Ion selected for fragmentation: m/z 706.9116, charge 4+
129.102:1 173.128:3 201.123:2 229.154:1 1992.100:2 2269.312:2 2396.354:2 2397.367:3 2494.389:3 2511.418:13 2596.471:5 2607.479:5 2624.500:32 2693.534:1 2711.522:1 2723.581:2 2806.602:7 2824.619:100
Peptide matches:
#1 TVINQTQKENLRKFYKGKKYKPL 90%
Molecular formula: C130H214N36O34; Backbone bonds with an ion: 8 of 22; Protein: Large ribosomal subunit protein uL29 (RPL35, Q3MHM7); Position in protein: 59-81; Measured neutral mass: 2823.617 Da; Order not fixed by the main ion series: T6-K16, G17-K21
Ion assignments: 173.128 a2+; 201.123 b2+; 229.154 y2+; 1992.100 b16+; 2269.312 y18+; 2397.367 y19+; 2494.389 y20-NH3+; 2511.418 y20+; 2596.471 b21+; 2607.479 y21-NH3+; 2624.500 y21+; 2693.534 b22+; 2723.581 y22+; 2824.619 prec+

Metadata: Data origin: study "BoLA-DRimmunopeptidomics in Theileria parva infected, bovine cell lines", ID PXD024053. Sampled organism(s): Bos taurus. These peptides were analyzed without prior protease digestion.